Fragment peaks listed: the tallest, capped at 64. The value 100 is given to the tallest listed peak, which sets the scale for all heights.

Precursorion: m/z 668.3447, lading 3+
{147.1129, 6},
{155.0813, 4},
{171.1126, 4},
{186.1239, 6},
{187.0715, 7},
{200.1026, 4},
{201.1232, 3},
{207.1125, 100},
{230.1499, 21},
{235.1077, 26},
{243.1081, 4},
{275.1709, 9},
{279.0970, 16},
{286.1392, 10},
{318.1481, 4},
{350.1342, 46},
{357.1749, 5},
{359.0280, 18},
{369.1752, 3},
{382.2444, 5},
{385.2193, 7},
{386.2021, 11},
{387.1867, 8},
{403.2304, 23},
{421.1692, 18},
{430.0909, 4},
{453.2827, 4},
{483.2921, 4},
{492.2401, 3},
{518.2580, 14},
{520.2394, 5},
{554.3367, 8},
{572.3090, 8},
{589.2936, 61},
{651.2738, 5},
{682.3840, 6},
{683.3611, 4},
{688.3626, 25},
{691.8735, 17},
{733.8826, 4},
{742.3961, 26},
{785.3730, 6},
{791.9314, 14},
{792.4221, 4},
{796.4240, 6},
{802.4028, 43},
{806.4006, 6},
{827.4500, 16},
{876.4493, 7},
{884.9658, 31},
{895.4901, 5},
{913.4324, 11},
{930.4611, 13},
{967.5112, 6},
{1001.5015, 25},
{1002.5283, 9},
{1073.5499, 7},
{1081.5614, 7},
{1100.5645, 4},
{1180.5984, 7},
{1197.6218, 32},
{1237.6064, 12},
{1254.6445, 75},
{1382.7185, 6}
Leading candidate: AYDAVTKGPVAQNVADQGAK
Posterior probability: 99%
Competing matches: none found
Molecular formula: C86H139N25O30 | Calculated mass: 2002.0120 Da | Error: +0.2 ppm | Explained intensity: 88% | Backbone bonds with an ion: 17 of 19 | Specificity: one end was not made by the enzyme
Peak assignments:
m/z 147.1129: y1
m/z 155.0813: GP internal
m/z 171.1126: AV internal
m/z 186.1239: KG internal
m/z 187.0715: DA internal
m/z 200.1026: AQ internal
m/z 201.1232: y2-NH3
m/z 207.1125: a2
m/z 230.1499: TK internal
m/z 235.1077: b2
m/z 243.1081: QN internal
m/z 275.1709: y3
m/z 279.0970: YD internal
m/z 286.1392: DAV internal
m/z 350.1342: b3
m/z 382.2444: KGPV internal
m/z 385.2193: y4-H2O
m/z 386.2021: y4-NH3
m/z 387.1867: DAVT internal
m/z 403.2304: y4
m/z 421.1692: b4
m/z 518.2580: y5
m/z 520.2394: b5
m/z 589.2936: y6
m/z 683.3611: y14-NH3 2+
m/z 688.3626: y7
m/z 691.8735: y14 2+
m/z 733.8826: y15-NH3 2+
m/z 742.3961: y15 2+
m/z 785.3730: y8-NH3
m/z 791.9314: y16 2+
m/z 802.4028: y8
m/z 806.4006: b8
m/z 827.4500: y17 2+
m/z 876.4493: y18-NH3 2+
m/z 884.9658: y18 2+
m/z 913.4324: y9-NH3
m/z 930.4611: y9
m/z 1001.5015: y10
m/z 1002.5283: b10
m/z 1100.5645: y11
m/z 1180.5984: y12-NH3
m/z 1197.6218: y12
m/z 1237.6064: y13-NH3
m/z 1254.6445: y13

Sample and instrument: This one is from Sordaria macrospora. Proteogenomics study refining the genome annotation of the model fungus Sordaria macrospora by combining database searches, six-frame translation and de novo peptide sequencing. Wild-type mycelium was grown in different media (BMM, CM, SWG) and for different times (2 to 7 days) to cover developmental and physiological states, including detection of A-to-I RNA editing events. Experimental condition: strain: R19027 (wild type); genotype: wild type; genome: PRJNA391581; material: mycelium; time: 7 days; medium: BMM liquid medium; method: trypsin digestion, pH 8. Digestion: trypsin.